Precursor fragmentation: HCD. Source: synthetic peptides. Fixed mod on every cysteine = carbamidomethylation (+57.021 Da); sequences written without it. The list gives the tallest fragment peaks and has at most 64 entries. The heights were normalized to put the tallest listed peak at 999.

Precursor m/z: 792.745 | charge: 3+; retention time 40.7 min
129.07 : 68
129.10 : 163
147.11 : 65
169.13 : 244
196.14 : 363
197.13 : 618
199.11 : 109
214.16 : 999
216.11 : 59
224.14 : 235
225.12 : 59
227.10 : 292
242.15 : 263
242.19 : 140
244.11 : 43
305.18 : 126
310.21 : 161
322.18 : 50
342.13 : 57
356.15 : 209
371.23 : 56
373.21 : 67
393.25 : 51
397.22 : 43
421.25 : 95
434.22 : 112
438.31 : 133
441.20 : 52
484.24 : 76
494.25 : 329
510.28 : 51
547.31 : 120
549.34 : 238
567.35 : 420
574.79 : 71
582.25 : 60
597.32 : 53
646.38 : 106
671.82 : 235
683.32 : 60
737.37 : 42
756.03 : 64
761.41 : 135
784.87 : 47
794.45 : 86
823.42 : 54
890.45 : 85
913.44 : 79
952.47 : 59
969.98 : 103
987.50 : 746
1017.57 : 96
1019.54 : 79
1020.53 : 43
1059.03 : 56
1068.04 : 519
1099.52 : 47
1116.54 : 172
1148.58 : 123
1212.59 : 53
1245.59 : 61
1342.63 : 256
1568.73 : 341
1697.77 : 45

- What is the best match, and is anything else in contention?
  QLPVLKEPEPEEPEDVLESAK - high

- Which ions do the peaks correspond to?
  a2 214.16, y9 987.50, internal PV 197.13, y19++ 1068.04, internal PVLKE 567.35, y14 1568.73, y9++ 494.25, internal EP 227.10, b2 242.15, y12 1342.63, internal PV-CO 169.13, y12++ 671.82, b2-H2O 224.14, internal EPE 356.15, y10 1116.54, y1-H2O 129.10, internal LPV 310.21, internal LK 242.19, y7 761.41, internal PVLK 438.31, y3 305.18, y5 547.31, y4 434.22, internal EP-CO 199.11, y6 646.38, y17++ 969.98, b9-NH3 1017.57, b4-NH3 421.25, y8 890.45, y16++ 913.44, internal KEPE 484.24, y1 147.11, y11 1245.59, internal PEDVLE 683.32, b2-NH3 225.12, internal PED 342.13, internal LKE 371.23, y19-H2O++ 1059.03, internal PEDV 441.20, b3-NH3 322.18, y14++ 784.87, y10-NH3 1099.52, y15 1697.77

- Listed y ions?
  y1, y3, y4, y5, y6, y7, y8, y9, y10, y11, y12, y14, y15, y16, y17 and y19.

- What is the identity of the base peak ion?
  The signal at m/z 214.16 corresponds to a2, namely the first 2 residues (QL), charge 1+, minus CO.